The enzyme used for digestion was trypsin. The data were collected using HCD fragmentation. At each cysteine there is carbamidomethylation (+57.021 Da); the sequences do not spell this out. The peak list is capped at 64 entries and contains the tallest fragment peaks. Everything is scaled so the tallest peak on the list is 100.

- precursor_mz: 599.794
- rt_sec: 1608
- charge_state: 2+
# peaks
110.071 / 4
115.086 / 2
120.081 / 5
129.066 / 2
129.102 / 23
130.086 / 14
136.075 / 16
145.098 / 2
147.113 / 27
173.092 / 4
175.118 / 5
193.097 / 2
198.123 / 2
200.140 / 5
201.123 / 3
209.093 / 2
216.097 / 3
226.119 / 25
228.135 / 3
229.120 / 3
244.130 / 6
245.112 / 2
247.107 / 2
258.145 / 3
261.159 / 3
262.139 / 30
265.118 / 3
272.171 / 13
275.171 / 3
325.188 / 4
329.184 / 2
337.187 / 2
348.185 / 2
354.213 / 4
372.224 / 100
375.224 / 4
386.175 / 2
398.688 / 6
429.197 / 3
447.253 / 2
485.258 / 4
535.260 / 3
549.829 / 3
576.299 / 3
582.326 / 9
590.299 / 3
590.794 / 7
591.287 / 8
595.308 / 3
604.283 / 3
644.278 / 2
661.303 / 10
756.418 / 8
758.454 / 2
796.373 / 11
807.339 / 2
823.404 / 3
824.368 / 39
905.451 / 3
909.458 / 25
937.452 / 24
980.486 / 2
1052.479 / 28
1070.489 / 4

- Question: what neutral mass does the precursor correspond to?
  The neutral mass is 1197.573 Da, from (m/z − 1.00728) × 2.

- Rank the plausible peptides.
  NDRFAGYIDK
Estimated confidence: 99%

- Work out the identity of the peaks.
    824.37 b7
  262.14 y2
  1052.48 b9
  147.11 y1
  909.46 a8
  937.45 b8
  129.10 y1-H2O
  136.08 immonium Y
  130.09 y1-NH3
  796.37 a7
  661.30 b6
  591.29 precursor-NH3 2+
  590.79 precursor-H2O 2+
  244.13 y2-H2O
  120.08 immonium F
  375.22 y3
  485.26 y8 2+
  595.31 y5
  229.12 int ID
  604.28 b5
  201.12 int ID-CO
  807.34 b7-NH3
  386.18 b3
  245.11 y2-NH3
  644.28 b6-NH3
  129.07 int AG

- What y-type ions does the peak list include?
  y1, y2, y3, y5 and y8.

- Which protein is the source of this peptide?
  Neurofilament heavy polypeptide (NEFH, P12036, Homo sapiens), residues 105 to 114; number of other genes with the same peptide: 1.